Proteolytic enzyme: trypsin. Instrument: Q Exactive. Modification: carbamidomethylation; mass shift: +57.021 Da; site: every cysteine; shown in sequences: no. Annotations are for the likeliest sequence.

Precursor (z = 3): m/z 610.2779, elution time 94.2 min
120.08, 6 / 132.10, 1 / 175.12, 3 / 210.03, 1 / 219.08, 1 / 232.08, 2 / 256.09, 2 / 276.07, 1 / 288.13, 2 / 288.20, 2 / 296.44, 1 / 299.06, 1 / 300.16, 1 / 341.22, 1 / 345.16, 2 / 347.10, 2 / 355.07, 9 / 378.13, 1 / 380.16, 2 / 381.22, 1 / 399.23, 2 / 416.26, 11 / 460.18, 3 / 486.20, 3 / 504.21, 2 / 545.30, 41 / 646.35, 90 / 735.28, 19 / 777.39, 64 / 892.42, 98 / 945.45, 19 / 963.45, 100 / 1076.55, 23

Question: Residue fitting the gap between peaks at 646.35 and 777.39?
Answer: A difference of 131.04 is observed; it matches methionine (M), residue mass 131.04.

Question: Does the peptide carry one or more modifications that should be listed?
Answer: Yes, this peptide carries deamidation on N10.

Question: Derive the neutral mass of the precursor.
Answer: The expression (m/z − 1.00728) × 3 evaluates to 1827.812 Da.

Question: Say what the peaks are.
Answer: 175.12 (y1+ +R); 288.20 (y2+ +I); 416.26 (y3+ +Q); 545.30 (y4+ +E); 646.35 (y5+ +T); 777.39 (y6+ +M); 892.42 (y7+ +N[Deamidated]); 963.45 (y8+ +A); 1076.55 (y9+ +L); 399.23 (y3-NH3+); 945.45 (y8-H2O+); 288.13 (b3-H2O+); 504.21 (b5-H2O+); 735.28 (b7-H2O+); 232.08 (internal CA); 276.07 (internal DC); 345.16 (internal CAL); 347.10 (internal DCA); 120.08 (immonium F)

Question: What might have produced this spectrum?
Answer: GTFTDCALAN[Deamidated]MTEQIR
Reliability: very strong